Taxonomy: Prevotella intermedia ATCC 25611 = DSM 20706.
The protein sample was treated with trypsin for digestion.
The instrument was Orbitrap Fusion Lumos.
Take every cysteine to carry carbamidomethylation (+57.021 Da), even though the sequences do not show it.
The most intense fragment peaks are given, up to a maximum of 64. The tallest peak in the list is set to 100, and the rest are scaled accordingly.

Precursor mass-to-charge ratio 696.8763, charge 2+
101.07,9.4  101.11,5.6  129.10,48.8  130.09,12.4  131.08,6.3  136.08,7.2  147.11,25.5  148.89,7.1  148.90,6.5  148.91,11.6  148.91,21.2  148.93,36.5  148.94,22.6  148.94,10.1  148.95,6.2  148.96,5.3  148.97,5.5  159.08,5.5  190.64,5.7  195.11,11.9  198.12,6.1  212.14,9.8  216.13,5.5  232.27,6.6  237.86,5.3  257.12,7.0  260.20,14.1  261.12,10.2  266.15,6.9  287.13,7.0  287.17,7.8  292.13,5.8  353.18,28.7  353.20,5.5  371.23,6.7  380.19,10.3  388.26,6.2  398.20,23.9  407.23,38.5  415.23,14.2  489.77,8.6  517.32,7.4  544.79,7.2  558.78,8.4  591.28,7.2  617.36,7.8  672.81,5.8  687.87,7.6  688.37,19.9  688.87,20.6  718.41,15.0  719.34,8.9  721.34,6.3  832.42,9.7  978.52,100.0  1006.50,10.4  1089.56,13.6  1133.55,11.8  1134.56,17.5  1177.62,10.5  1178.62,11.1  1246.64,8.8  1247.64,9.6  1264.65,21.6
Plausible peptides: {"KSAQPYTTQQIK": "99%"}
Mods: none; Monoisotopic mass: 1391.7409 Da; Matched intensity: 61%; Bonds covered: 9 of 11; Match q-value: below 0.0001
Peak labels:
101.07: imm Q
101.11: a(1)
129.10: y(1)-18
130.09: y(1)-17
131.08: internal SA-28
136.08: imm Y
147.11: y(1)
159.08: internal SA
198.12: b(2)-18
216.13: b(2)
257.12: internal QQ
260.20: y(2)
261.12: internal PY
287.13: internal SAQ
287.17: b(3)
371.23: y(3)-17
388.26: y(3)
398.20: b(4)-17
415.23: b(4)
489.77: y(8)^2+
544.79: y(9)-18^2+
591.28: internal PYTTQ
617.36: y(5)
687.87: precursor-18^2+
688.37: precursor-17^2+
688.87: precursor-17^2+ iso1
718.41: y(6)
719.34: internal PYTTQQ
978.52: y(8)
1089.56: y(9)-17
1133.55: b(10)
1177.62: y(10)
1178.62: y(10) iso1
1246.64: b(11)
1247.64: b(11) iso1
1264.65: y(11)